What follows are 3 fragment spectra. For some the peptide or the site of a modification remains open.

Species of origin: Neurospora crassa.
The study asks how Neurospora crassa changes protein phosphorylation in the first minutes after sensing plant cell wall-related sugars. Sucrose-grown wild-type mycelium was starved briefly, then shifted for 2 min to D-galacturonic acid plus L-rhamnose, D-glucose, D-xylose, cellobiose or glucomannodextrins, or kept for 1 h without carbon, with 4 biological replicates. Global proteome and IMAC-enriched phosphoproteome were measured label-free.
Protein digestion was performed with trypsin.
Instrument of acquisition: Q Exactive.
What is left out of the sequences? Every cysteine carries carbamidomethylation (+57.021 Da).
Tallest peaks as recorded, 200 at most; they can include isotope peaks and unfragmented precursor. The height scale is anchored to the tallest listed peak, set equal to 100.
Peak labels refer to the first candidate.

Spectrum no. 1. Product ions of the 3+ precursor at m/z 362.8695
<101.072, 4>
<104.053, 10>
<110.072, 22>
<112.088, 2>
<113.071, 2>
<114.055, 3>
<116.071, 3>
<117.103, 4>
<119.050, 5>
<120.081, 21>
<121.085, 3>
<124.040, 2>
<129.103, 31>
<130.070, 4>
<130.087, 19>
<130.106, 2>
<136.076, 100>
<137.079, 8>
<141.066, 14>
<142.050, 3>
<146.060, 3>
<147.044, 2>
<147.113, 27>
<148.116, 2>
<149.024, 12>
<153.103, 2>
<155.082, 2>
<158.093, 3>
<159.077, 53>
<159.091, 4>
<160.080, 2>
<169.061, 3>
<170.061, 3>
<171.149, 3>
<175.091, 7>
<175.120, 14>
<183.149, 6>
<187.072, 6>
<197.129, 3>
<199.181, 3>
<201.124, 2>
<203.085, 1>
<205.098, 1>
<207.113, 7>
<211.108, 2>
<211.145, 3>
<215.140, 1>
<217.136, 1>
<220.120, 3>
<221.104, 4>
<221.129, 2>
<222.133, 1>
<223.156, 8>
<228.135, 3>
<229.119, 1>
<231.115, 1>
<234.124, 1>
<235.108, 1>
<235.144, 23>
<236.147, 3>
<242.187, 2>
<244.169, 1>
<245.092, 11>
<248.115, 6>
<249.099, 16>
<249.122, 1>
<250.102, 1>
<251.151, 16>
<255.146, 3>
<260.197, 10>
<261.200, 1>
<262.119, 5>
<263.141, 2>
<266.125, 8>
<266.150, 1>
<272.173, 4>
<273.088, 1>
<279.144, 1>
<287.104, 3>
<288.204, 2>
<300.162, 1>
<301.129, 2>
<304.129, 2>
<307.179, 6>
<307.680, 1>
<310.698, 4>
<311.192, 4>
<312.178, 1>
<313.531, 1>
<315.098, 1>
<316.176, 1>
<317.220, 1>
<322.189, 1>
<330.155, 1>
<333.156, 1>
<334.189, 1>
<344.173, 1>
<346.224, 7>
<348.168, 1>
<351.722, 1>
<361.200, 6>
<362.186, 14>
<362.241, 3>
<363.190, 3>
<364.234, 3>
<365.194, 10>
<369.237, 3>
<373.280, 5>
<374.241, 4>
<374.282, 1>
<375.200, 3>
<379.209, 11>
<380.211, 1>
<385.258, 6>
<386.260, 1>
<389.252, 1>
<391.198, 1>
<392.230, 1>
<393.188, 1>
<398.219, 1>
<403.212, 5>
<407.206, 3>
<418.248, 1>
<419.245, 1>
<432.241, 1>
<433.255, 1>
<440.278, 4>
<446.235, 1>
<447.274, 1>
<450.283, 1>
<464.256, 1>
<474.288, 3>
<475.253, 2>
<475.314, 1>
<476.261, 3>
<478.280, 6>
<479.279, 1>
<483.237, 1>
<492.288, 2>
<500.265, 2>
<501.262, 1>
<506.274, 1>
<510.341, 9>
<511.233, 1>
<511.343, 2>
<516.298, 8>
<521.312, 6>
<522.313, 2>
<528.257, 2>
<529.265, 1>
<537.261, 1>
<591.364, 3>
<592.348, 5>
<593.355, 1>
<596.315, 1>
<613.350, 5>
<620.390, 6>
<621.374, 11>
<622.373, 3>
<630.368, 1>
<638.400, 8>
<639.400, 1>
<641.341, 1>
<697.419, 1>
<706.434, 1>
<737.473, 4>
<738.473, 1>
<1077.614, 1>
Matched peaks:
m/z 147.113: y1
m/z 260.197: y2
m/z 373.280: y3
m/z 510.341: y4
m/z 638.400: y5
m/z 737.473: y6
m/z 369.237: y6++
m/z 187.072: b2
m/z 129.103: y1-H2O
m/z 130.087: y1-NH3
m/z 242.187: y2-H2O
m/z 621.374: y5-NH3
m/z 311.192: y5-NH3++
m/z 169.061: b2-H2O
m/z 159.077: a2
m/z 364.234: internal HLL
m/z 365.194: internal VQH
m/z 379.209: internal QHL
m/z 391.198: internal YVQ
m/z 478.280: internal VQHL
m/z 528.257: internal YVQH
m/z 101.072: immonium Q
m/z 110.072: immonium H
m/z 136.076: immonium Y
m/z 130.106: y1-H2O M+1
m/z 137.079: immonium Y M+1
m/z 148.116: y1 M+1
m/z 160.080: a2 M+1
m/z 261.200: y2 M+1
m/z 374.282: y3 M+1
m/z 380.211: internal QHL M+1
m/z 479.279: internal VQHL M+1
m/z 511.343: y4 M+1
m/z 529.265: internal YVQH M+1
m/z 622.373: y5-NH3 M+1
m/z 639.400: y5 M+1
m/z 738.473: y6 M+1
Best candidate: DAYVQHLLK (very strong, 99%)
Modified residues: none
Elemental formula: C50H79N13O14
Explained intensity: 46%
Bond coverage: 7 of 8
Protein's organism: Neurospora crassa
Measured neutral mass: 1085.587 Da

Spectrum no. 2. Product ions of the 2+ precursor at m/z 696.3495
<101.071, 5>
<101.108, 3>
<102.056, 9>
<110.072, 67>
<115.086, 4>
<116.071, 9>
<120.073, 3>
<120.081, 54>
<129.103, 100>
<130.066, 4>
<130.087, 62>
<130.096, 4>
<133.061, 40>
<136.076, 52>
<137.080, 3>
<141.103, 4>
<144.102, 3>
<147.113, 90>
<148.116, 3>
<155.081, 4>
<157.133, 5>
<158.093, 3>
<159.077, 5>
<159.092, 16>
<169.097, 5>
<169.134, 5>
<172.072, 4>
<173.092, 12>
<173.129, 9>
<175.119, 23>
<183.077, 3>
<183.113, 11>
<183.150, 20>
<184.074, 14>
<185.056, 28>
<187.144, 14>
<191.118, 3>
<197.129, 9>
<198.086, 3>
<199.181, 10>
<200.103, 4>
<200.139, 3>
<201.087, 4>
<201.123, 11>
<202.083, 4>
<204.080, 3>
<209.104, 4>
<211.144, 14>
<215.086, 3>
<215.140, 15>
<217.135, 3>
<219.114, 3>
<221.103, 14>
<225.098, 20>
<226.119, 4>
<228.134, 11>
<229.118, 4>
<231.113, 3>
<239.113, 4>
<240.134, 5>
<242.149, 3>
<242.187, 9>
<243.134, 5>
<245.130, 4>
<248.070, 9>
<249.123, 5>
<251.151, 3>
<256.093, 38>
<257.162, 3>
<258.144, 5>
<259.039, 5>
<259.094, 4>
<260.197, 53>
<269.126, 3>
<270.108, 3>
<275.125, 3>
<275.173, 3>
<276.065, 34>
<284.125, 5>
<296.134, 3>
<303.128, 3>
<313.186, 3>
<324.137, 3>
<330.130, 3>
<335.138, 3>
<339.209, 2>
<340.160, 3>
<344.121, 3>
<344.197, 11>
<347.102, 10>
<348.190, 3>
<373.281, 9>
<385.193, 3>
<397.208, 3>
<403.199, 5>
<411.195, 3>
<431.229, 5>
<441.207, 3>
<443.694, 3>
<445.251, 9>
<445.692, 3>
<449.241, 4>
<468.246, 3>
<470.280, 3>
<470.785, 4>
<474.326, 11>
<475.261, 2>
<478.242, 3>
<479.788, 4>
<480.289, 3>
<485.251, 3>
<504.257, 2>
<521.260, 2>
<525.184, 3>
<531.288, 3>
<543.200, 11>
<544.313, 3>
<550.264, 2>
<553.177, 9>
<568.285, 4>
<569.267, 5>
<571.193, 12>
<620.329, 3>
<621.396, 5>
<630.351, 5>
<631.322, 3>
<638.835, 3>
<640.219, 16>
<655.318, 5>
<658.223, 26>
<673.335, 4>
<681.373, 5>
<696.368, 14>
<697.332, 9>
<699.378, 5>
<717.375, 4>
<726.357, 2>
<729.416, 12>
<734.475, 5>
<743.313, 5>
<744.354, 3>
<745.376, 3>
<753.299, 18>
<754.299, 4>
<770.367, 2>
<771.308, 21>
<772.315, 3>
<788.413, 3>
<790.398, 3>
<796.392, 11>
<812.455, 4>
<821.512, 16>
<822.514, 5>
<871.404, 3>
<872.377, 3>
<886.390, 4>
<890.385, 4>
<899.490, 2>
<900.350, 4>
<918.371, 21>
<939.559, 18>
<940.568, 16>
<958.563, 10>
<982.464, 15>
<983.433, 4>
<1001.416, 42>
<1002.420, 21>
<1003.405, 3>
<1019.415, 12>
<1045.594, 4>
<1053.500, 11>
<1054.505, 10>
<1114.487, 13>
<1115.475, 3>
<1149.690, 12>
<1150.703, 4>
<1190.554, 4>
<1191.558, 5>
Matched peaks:
m/z 147.113: y1
m/z 260.197: y2
m/z 373.281: y3
m/z 474.326: y4
m/z 621.396: y5
m/z 734.475: y6
m/z 821.512: y7
m/z 958.563: y8
m/z 479.788: y8++
m/z 1045.594: y9
m/z 638.835: y11++
m/z 276.065: b2
m/z 347.102: b3
m/z 571.193: b5
m/z 658.223: b6
m/z 771.308: b7
m/z 918.371: b8
m/z 1019.415: b9
m/z 129.103: y1-H2O
m/z 130.087: y1-NH3
m/z 242.187: y2-H2O
m/z 470.785: y8-H2O++
m/z 553.177: b5-H2O
m/z 640.219: b6-H2O
m/z 753.299: b7-H2O
m/z 1001.416: b9-H2O
m/z 1114.487: b10-H2O
m/z 248.070: a2
m/z 543.200: a5
m/z 743.313: a7
m/z 890.385: a8
m/z 159.077: internal AS
m/z 173.129: internal SL-CO
m/z 183.113: internal SL-H2O
m/z 187.144: internal TL-CO
m/z 197.129: internal TL-H2O
m/z 201.123: internal SL
m/z 215.140: internal TL
m/z 225.098: internal SH
m/z 231.113: internal FT-H2O
m/z 249.123: internal FT
m/z 296.134: internal ASH
m/z 348.190: internal SLF
m/z 449.241: internal SLFT
m/z 485.251: internal HSLF
m/z 101.108: immonium K
m/z 110.072: immonium H
m/z 120.081: immonium F
m/z 148.116: y1 M+1
m/z 480.289: y8++ M+1
m/z 754.299: b7-H2O M+1
m/z 772.315: b7 M+1
m/z 822.514: y7 M+1
m/z 1002.420: b9-H2O M+1
Best candidate: DCASHSLFTLLK (very strong, 99%)
Modified residues: only the fixed ones
Elemental formula: C61H98N16O19S
Explained intensity: 54%
Bond coverage: 11 of 11
Protein's organism: Neurospora crassa
Measured neutral mass: 1390.684 Da

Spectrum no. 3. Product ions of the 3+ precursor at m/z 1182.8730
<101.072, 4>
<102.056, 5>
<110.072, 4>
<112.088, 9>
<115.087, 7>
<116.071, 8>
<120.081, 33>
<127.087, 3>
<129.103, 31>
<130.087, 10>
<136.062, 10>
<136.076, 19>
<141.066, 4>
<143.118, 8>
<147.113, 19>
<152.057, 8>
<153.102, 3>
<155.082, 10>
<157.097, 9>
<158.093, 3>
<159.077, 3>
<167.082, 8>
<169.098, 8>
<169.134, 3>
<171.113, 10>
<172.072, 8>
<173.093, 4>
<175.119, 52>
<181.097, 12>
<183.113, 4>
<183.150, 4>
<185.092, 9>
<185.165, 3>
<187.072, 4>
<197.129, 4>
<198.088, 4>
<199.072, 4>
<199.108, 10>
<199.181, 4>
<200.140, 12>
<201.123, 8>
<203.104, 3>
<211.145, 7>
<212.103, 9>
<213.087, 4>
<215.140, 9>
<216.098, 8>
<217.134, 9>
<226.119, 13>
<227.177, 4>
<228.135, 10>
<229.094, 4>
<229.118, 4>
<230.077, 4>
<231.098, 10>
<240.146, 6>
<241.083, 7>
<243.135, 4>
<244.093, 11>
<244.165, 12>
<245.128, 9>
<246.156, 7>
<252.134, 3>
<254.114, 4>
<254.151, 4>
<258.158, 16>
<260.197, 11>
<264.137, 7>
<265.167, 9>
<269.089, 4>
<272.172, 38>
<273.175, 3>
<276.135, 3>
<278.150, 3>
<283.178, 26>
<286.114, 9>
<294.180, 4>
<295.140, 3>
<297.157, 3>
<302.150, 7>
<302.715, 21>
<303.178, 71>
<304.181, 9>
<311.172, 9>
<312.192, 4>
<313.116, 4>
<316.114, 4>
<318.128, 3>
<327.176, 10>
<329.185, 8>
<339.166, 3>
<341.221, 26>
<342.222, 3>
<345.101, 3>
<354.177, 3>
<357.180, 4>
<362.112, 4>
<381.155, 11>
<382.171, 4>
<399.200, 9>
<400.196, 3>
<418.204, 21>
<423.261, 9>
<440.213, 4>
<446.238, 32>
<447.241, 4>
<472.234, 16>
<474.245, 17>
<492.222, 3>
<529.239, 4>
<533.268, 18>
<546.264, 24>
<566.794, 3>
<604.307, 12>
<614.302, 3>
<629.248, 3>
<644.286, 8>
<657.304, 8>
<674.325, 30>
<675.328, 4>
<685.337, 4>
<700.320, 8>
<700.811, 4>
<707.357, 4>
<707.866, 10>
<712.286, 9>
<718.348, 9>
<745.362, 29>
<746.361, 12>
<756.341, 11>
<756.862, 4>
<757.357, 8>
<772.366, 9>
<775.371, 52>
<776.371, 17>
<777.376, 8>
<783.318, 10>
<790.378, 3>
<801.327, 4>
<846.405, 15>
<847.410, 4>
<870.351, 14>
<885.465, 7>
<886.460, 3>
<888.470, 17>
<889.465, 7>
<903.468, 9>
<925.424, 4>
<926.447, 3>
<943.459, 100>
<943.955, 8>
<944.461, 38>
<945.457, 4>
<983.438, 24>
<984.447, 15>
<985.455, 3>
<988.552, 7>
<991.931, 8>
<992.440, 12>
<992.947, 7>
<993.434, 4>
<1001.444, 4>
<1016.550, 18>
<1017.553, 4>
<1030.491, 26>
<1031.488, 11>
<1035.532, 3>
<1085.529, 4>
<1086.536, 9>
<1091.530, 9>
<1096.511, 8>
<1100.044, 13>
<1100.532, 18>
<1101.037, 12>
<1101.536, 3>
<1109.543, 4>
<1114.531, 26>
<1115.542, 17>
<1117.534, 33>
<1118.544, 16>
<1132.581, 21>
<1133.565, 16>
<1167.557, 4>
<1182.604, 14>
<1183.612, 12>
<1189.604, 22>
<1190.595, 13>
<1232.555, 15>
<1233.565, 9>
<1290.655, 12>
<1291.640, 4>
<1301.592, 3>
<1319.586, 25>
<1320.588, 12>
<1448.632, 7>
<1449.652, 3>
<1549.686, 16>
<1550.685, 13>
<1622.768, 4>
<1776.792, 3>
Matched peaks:
m/z 175.119: y1
m/z 246.156: y2
m/z 303.178: y3
m/z 418.204: y4
m/z 546.264: y5
m/z 674.325: y6
m/z 745.362: y7
m/z 846.405: y8
m/z 943.459: y9
m/z 472.234: y9++
m/z 1030.491: y10
m/z 1117.534: y11
m/z 1232.555: y12
m/z 1319.586: y13
m/z 1448.632: y14
m/z 1549.686: y15
m/z 1776.792: y18
m/z 258.158: b2
m/z 629.248: b5
m/z 801.327: b7
m/z 1001.444: b9
m/z 1114.531: b10
m/z 700.320: b13++
m/z 756.862: b14++
m/z 158.093: y1-NH3
m/z 400.196: y4-H2O
m/z 529.239: y5-NH3
m/z 657.304: y6-NH3
m/z 926.447: y9-NH3
m/z 1301.592: y13-H2O
m/z 240.146: b2-H2O
m/z 327.176: b3-H3PO4
m/z 474.245: b4-H3PO4
m/z 712.286: b6-H2O
m/z 783.318: b7-H2O
m/z 790.378: b8-H3PO4
m/z 870.351: b8-H2O
m/z 903.468: b9-H3PO4
m/z 983.438: b9-H2O
m/z 492.222: b9-H2O++
m/z 1016.550: b10-H3PO4
m/z 1096.511: b10-H2O
m/z 707.866: b14-H3PO4++
m/z 1086.536: a10
m/z 141.066: internal GT-H2O
m/z 143.118: internal IG-CO
m/z 155.082: internal TA-H2O
m/z 157.097: internal SP-CO
m/z 159.077: internal GT
m/z 167.082: internal SP-H2O
m/z 171.113: internal IG
m/z 172.072: internal GN
m/z 173.093: internal TA
m/z 181.097: internal PT-H2O
m/z 183.113: internal SL-H2O
m/z 185.092: internal SP
m/z 187.072: internal EG
m/z 197.129: internal IT-H2O
m/z 199.108: internal PT
m/z 199.181: internal LI-CO
m/z 200.140: internal NL-CO
m/z 201.123: internal SL
m/z 203.104: internal TE-CO
m/z 213.087: internal TE-H2O
m/z 215.140: internal IT
m/z 216.098: internal QD-CO
m/z 227.177: internal LI
m/z 228.135: internal NL
m/z 229.094: internal NN
m/z 231.098: internal TE
m/z 243.135: internal LE
m/z 244.093: internal QD
m/z 286.114: internal GNN
m/z 316.114: internal EEG
m/z 318.128: internal TES
m/z 329.185: internal GGIT
m/z 339.166: internal NLE-H2O
m/z 357.180: internal NLE
m/z 399.200: internal IGNN
m/z 101.072: immonium Q
m/z 102.056: immonium E
m/z 112.088: immonium R-NH3
m/z 120.081: immonium F
m/z 304.181: y3 M+1
m/z 675.328: y6 M+1
m/z 746.361: y7 M+1
m/z 847.410: y8 M+1
m/z 944.461: y9 M+1
m/z 945.457: y9 M+2
m/z 984.447: b9-H2O M+1
m/z 985.455: b9-H2O M+2
m/z 1017.553: b10-H3PO4 M+1
m/z 1031.488: y10 M+1
m/z 1115.542: b10 M+1
m/z 1118.544: y11 M+1
m/z 1233.565: y12 M+1
m/z 1320.588: y13 M+1
m/z 1550.685: y15 M+1
Best candidate: RTS(ph)FGTASLIGNNLEEGGITESDSSPTAQQDGAR (moderate, 80%); or RT(ph)SFGTASLIGNNLEEGGITESDSSPTAQQDGAR (very weak, 20%)
The doubt is over which residue is modified.
Protein's organism: Neurospora crassa
Measured neutral mass: 3545.597 Da